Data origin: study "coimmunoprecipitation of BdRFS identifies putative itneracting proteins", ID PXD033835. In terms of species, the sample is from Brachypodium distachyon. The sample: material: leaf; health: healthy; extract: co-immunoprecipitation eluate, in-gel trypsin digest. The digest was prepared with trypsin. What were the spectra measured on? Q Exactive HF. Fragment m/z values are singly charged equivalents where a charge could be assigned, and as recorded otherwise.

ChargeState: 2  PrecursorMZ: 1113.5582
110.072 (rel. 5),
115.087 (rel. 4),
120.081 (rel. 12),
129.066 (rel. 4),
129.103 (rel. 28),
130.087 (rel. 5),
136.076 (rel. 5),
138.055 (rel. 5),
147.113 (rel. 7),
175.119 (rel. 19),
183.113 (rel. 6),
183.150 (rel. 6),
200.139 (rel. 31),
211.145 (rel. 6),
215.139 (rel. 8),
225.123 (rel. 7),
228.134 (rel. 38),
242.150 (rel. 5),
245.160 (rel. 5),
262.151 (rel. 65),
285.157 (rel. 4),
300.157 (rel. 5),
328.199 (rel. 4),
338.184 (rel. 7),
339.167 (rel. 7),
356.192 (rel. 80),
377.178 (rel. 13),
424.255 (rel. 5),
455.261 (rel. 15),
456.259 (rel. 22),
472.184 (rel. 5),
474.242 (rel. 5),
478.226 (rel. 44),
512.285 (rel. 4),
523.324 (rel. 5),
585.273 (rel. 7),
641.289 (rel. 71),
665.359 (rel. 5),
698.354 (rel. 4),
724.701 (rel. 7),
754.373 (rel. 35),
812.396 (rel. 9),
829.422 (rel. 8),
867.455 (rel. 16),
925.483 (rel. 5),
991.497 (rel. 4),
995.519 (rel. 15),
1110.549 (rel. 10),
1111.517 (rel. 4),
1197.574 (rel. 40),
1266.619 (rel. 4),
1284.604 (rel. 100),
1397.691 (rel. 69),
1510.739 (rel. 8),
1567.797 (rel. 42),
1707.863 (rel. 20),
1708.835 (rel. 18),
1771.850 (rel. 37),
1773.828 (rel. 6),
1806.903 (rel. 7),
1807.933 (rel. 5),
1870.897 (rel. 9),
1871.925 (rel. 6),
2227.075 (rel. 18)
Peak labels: 175.119 [y1 +R] | 262.151 [y2 +S] | 377.178 [y3 +D] | 478.226 [y4 +T] | 641.289 [y5 +Y] | 754.373 [y6 +L] | 867.455 [y7 +L] | 995.519 [y8 +Q] | 1110.549 [y9 +D] | 1197.574 [y10 +S] | 1284.604 [y11 +S] | 1397.691 [y12 +L] | 1567.797 [y14 +GL] | 1771.850 [y16 +GM(+15.99)] | 228.134 [b2 +NL] | 356.192 [b3 +Q] | 455.261 [b4 +V] | 512.285 [b5 +G] | 829.422 [b8 +M(+15.99)GL] | 1707.863 [y16-CH4SO] | 338.184 [b3-H2O] | 339.167 [b3-NH3] | 812.396 [b8-NH3] | 925.483 [b9-NH3] | 200.139 [a2] | 328.199 [a3] | 242.150 [int LQ] | 285.157 [int QVG] | 136.076 [immonium Y]
Peptide matches:
1) NLQVGM(+15.99)GLLSSDQLLYTDSR (0.99)
Modified residues: oxidation on M6
Chemical formula: C94H156N26O34S
Error: +0.9 ppm
Backbone bonds with an ion: 17 of 19
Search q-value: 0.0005
Source protein: Peroxidase (LOC100839855, I1H4A0)
Taxon: Brachypodium distachyon
Order taken from the database: N1-L2, G7-L8